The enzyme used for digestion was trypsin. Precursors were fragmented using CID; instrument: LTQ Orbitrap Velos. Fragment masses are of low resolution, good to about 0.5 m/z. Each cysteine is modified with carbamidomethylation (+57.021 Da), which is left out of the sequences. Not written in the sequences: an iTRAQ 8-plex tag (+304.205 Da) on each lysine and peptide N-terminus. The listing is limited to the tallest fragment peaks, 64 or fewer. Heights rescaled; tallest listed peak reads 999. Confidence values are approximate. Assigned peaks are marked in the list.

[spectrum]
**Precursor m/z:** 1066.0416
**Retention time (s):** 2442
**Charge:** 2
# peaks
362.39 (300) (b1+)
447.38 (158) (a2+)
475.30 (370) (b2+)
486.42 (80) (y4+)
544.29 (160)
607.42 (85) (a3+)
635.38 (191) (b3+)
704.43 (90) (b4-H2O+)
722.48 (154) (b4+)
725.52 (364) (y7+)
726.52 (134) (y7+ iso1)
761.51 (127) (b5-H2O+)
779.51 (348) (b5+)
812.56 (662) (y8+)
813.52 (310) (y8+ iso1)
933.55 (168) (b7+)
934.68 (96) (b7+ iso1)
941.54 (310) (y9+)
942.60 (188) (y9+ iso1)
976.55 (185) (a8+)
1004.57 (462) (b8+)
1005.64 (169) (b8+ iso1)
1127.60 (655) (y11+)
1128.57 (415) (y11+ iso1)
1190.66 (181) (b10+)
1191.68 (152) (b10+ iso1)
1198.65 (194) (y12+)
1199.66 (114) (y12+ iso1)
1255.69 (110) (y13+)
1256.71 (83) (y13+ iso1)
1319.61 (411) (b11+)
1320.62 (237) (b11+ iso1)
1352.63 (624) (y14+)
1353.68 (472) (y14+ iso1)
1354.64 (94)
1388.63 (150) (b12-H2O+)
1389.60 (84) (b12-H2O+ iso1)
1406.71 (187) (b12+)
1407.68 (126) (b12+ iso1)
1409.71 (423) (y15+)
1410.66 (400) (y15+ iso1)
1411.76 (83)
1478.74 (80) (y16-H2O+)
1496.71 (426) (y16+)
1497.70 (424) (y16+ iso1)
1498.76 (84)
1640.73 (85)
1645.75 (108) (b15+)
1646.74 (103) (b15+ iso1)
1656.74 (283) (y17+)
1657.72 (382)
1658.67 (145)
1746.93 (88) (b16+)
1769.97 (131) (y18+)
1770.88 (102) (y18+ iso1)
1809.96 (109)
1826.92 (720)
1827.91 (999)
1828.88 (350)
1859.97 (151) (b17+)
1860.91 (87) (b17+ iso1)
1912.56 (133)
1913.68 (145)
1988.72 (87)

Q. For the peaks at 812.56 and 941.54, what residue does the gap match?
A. Subtraction gives 128.98, which matches the residue mass of glutamate (E) (129.04).

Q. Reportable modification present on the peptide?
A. No modifications to list.

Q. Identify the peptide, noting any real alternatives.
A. GLCSGPGAGEESPAATLPR
Reliability: firm, 99%
Runners-up: -

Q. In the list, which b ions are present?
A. b1, b2, b3, b4, b5, b7, b8, b10, b11, b12, b15, b16 and b17.

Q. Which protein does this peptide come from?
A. Membrane-associated progesterone receptor component 2 (Pgrmc2, Q5XIU9, Rattus norvegicus), residues 73 to 91.

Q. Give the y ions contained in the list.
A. y4, y7, y8, y9, y11, y12, y13, y14, y15, y16, y17 and y18.